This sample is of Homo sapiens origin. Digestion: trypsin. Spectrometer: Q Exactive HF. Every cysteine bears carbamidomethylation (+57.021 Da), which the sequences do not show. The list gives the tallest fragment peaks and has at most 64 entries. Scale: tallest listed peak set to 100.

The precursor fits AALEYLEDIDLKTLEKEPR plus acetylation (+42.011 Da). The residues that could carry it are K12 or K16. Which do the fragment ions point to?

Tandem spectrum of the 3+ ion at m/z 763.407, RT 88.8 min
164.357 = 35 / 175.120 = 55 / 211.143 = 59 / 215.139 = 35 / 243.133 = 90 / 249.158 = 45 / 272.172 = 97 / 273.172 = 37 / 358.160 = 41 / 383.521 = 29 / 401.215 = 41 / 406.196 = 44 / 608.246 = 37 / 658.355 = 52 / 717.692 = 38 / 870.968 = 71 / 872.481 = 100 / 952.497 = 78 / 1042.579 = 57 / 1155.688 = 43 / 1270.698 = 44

What is seen for y5 at 658.355 and y7 at 872.481 fits K12 and does not fit K16. Modified at K12: AALEYLEDIDLK(ac)TLEKEPR.

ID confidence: 99%
Interpreted peaks:
175.120: y1
215.139: TL internal
243.133: LE internal
272.172: y2
358.160: LED internal
401.215: y3
406.196: LEY internal
658.355: y5
870.968: y14++
872.481: y7
952.497: y15++
1042.579: y8
1155.688: y9
1270.698: y10